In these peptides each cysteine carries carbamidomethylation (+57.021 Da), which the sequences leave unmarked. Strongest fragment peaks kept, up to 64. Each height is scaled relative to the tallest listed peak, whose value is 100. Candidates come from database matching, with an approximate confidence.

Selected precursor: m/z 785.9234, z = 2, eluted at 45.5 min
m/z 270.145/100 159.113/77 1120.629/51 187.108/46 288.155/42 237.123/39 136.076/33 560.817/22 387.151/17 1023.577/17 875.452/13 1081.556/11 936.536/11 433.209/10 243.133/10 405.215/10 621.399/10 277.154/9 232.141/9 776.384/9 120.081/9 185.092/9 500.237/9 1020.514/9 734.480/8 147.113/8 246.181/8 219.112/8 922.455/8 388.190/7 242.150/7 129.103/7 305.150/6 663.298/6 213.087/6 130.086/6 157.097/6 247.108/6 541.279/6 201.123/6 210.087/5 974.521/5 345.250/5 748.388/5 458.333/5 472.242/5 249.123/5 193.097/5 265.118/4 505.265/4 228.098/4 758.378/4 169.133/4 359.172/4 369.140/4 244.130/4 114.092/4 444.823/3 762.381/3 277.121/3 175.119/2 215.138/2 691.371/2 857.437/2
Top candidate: SVTYPSSDIYLVVK (99%)
Mods: none; Molecular formula: C73H115N15O23; Share of listed intensity explained: 74%; Backbone bonds with an ion: 11 of 13; Protein's organism: Homo sapiens; Observed mass: 1569.832 Da; Stretches of unproven order: S1-V2, S7-D8
Annotated peaks:
m/z 270.145/100 [b3-H2O] 159.113/77 [a2] 1120.629/51 [y10] 187.108/46 [b2] 288.155/42 [b3] 237.123/39 [internal TY-CO] 136.076/33 [imm. Y] 560.817/22 [y10 2+] 387.151/17 [internal PSSD] 1023.577/17 [y9] 875.452/13 [n/a] 1081.556/11 [n/a] 936.536/11 [y8] 433.209/10 [b4-H2O] 243.133/10 [n/a] 405.215/10 [n/a] 621.399/10 [y5] 277.154/9 [internal IY] 232.141/9 [n/a] 776.384/9 [n/a] 120.081/9 [n/a] 185.092/9 [internal PS] 500.237/9 [internal PSSDI] 1020.514/9 [n/a] 734.480/8 [y6] 147.113/8 [y1] 246.181/8 [y2] 219.112/8 [n/a] 922.455/8 [n/a] 388.190/7 [n/a] 242.150/7 [n/a] 129.103/7 [y1-H2O] 305.150/6 [n/a] 663.298/6 [internal PSSDIY] 213.087/6 [n/a] 130.086/6 [y1-NH3] 157.097/6 [internal PS-CO] 247.108/6 [internal TY-H2O] 541.279/6 [n/a] 201.123/6 [internal VT] 210.087/5 [n/a] 974.521/5 [n/a] 345.250/5 [y3] 748.388/5 [n/a] 458.333/5 [y4] 472.242/5 [n/a] 249.123/5 [n/a] 193.097/5 [n/a] 265.118/4 [internal TY] 505.265/4 [internal DIYL] 228.098/4 [n/a] 758.378/4 [n/a] 169.133/4 [n/a] 359.172/4 [n/a] 369.140/4 [n/a] 244.130/4 [n/a] 114.092/4 [n/a] 444.823/3 [n/a] 762.381/3 [n/a] 277.121/3 [n/a] 175.119/2 [n/a] 215.138/2 [n/a] 691.371/2 [n/a] 857.437/2 [n/a]

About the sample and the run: The sample was sourced from Homo sapiens. Fragmentation type: HCD.